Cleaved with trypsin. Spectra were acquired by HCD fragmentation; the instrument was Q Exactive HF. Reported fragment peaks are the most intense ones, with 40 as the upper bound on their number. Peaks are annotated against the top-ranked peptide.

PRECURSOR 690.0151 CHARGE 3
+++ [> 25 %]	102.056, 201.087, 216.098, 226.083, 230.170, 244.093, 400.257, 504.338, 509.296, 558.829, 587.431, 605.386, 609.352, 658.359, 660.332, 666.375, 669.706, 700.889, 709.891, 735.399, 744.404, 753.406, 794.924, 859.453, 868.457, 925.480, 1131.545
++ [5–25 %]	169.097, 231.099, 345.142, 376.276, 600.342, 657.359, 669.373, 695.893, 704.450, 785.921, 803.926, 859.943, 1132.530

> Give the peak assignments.
| m/z | ion |
|---|---|
| 587.431 | b1+ +(tmt)-K(tmt) |
| 400.257 | b3++ +PD |
| 509.296 | b5++ +SM |
| 558.829 | b6++ +V |
| 609.352 | b7++ +T |
| 666.375 | b8++ +N |
| 709.891 | b9++ +S |
| 753.406 | b10++ +S |
| 803.926 | b11++ +T |
| 868.457 | b12++ +E |
| 925.480 | b13++ +N |
| 201.087 | y2-H2O+ |
| 600.342 | b7-H2O++ |
| 700.889 | b9-H2O++ |
| 744.404 | b10-H2O++ |
| 794.924 | b11-H2O++ |
| 859.453 | b12-H2O++ |
| 859.943 | b12-NH3++ |
| 216.098 | internal TN |
| 226.083 | internal EN-H2O |
| 231.099 | internal TE |
| 244.093 | internal EN |
| 345.142 | internal TEN |
| 102.056 | E immonium |
| 230.170 | whole tag |

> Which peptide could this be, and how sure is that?
(tmt)-K(tmt)PDSMVTNSSTENEA (99%)

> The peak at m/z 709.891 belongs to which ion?
m/z 709.891 is identified as b9++, representing the first 9 residues (KPDSMVTNS), charge 2+.

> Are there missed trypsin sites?
None were missed.

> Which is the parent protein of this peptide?
Cytoplasmic dynein 1 light intermediate chain 2 (Dync1li2, Q62698), residues 483 to 497 (not unique: other genes encoding it, 5).